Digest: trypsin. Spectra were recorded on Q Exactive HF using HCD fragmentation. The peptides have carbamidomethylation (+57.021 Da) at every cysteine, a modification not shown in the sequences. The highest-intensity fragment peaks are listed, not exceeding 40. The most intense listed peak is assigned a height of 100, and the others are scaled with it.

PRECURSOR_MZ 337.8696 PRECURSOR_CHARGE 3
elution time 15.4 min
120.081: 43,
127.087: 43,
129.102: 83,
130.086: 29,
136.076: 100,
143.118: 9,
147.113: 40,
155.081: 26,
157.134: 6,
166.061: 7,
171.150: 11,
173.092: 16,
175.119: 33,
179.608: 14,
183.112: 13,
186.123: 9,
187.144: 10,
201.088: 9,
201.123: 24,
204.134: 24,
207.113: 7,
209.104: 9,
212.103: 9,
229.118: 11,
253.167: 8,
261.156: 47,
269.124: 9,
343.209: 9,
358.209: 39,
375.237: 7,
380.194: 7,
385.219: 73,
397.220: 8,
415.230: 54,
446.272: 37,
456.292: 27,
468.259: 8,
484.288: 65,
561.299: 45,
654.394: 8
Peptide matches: {"IRDVIGPGGK": "99%"}
Elemental formula: C44H78N14O13; Monoisotopic mass: 1010.5873 Da; Mass error: -0.3 ppm; Intensity explained: 59%; Bond coverage: 7 of 9; Observed mass: 1010.587 Da; Residues whose order the peaks leave open: I1-D3
Fragment annotation:
mz,ion
127.087,b2-17^2+
129.102,y1-18
130.086,y1-17
147.113,y1
155.081,GP internal
179.608,y4^2+
186.123,y2-18
204.134,y2
212.103,GPG internal
253.167,b2-17
261.156,y3
269.124,GPGG internal
358.209,y4
385.219,b3
415.230,y5
456.292,a4
484.288,b4
654.394,b6